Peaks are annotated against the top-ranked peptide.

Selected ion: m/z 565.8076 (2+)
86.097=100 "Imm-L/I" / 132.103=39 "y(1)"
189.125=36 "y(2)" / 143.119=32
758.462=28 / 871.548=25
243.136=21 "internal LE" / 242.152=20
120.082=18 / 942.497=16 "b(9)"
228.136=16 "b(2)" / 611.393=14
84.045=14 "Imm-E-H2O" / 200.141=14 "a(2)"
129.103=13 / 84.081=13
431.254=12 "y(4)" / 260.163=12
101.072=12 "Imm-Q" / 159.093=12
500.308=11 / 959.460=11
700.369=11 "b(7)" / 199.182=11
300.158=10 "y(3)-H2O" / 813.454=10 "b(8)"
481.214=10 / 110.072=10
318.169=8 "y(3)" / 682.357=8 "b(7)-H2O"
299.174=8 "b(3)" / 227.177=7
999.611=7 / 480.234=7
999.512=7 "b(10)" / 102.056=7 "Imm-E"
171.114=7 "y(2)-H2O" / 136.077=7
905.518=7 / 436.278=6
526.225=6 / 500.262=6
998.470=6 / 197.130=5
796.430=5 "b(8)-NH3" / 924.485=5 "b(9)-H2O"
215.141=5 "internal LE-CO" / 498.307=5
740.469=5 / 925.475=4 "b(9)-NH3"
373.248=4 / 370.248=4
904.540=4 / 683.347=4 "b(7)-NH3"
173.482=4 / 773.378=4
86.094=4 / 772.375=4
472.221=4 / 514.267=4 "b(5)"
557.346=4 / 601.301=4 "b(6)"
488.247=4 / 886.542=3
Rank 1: NLASQSVLEGL - 99%
PTMs: none
Elemental formula: C48H83N13O18
Mass error: +2.4 ppm
Bonds covered: 8 of 10
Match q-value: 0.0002
From protein: Midasin (MDN1, Q9NU22)
Neutral mass: 1129.601 Da
Probably mixed in: KLQQLFIQL, 2+, precursor 565.85. Ions: y(2) 260.163, b(3) 370.248, y(3) 373.248, b(4) 498.307, b(5) 611.393, b(6) 758.462, b(7) 871.548, b(8) 999.611

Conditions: organism=Homo sapiens. Experimental condition: run type: fraction series; strain: SK-N-MC expressing HLA-A*02:01; material: cells; health: Ewing sarcoma; treatment: interferon gamma; dose: 100 IU/mL; time: 24 h; extract: HLA class I peptides (bb7.2 immunoprecipitation); fraction: 4. Data were acquired on peptides that had not been treated with a protease. The mass spectrometer used was Orbitrap Fusion, with HCD as the fragmentation method.